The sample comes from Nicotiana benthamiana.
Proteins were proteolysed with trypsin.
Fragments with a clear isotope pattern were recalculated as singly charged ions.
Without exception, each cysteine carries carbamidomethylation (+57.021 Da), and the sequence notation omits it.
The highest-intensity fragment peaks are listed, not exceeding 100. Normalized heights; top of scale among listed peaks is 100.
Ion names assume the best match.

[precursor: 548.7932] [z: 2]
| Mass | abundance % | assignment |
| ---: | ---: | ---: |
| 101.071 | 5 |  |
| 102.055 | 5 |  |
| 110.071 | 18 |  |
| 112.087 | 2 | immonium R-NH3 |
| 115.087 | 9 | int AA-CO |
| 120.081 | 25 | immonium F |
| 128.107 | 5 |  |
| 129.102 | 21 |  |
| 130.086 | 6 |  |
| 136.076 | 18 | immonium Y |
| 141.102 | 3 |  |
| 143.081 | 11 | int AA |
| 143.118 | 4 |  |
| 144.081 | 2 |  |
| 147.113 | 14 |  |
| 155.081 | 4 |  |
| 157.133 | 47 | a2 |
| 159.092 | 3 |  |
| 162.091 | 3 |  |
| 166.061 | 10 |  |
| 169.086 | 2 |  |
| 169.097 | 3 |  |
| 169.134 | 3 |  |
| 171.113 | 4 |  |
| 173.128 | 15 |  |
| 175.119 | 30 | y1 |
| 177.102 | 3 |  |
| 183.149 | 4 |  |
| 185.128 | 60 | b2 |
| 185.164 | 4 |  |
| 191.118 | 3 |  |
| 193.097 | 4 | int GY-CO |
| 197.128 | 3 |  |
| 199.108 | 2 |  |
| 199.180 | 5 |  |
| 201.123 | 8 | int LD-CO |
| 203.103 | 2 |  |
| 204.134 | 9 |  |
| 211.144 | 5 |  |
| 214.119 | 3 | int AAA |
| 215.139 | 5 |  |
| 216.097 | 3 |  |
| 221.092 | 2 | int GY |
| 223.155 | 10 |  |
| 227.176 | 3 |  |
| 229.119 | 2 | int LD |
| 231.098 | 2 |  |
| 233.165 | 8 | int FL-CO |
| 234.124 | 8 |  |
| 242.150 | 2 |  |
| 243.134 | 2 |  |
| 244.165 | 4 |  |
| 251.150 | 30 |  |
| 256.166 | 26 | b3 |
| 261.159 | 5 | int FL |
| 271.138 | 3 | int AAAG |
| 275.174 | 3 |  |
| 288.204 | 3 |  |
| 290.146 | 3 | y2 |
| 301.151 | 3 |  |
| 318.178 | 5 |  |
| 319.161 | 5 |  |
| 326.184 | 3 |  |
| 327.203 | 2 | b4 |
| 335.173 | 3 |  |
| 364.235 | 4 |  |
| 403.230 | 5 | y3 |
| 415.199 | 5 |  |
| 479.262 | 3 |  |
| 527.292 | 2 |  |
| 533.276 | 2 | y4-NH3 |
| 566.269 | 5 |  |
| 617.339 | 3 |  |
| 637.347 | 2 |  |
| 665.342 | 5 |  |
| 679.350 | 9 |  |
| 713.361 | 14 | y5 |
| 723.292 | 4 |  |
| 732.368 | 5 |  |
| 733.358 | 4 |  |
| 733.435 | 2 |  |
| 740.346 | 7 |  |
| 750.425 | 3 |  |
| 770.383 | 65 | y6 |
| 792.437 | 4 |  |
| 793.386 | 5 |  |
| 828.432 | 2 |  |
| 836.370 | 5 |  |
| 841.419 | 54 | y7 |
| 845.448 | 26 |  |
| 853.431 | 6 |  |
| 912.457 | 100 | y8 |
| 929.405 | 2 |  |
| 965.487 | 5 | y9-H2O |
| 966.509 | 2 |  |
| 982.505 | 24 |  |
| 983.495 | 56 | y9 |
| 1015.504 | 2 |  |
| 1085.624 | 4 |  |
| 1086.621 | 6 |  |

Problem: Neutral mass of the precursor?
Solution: 1095.572 Da; that is (m/z − 1.00728) times 2.

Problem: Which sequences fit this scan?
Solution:
- IAAAGYFLDR - almost certain, 99%

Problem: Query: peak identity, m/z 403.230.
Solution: The peak at m/z 403.230 is assigned to y3, which represents the last 3 residues (LDR), charge 1+.

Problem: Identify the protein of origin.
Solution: Protein OBERON 1 (LOC104232740, A0A1U7WWL0, Nicotiana sylvestris), residues 64 to 73; number of other genes with the same peptide: 2.